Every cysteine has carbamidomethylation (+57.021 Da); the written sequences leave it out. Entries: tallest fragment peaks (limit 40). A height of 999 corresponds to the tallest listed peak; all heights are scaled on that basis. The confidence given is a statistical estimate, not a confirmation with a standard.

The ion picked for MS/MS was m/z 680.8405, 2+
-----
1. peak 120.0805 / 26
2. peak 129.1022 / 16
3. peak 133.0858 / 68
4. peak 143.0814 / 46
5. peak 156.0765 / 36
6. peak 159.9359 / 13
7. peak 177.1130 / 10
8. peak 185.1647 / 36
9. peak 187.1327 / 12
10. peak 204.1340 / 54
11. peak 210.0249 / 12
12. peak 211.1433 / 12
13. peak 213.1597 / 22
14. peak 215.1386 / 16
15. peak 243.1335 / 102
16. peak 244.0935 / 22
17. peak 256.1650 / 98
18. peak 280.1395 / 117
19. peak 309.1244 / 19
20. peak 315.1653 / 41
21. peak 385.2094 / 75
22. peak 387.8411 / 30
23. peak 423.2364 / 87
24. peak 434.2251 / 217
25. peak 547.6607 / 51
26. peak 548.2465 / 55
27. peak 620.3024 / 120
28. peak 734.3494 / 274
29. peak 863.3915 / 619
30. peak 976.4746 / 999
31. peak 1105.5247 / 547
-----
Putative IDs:
#1 [+43.0058]-VIELENWTEGK	80%
#2 another sequence or form	20%
Observed mass: 1359.666 Da
Marked peaks:
204.13: y2
434.23: y4
620.30: y5
734.35: y6
863.39: y7
976.47: y8
1105.52: y9
143.08: b1
256.17: b2
385.21: b3
129.10: y1-H2O
315.17: y3-H2O
215.14: int(IE-CO)
243.13: int(IE)
244.09: int(EN)

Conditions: Sample organism: Homo sapiens. The protein sample was treated with trypsin for digestion. MS instrument: Q Exactive.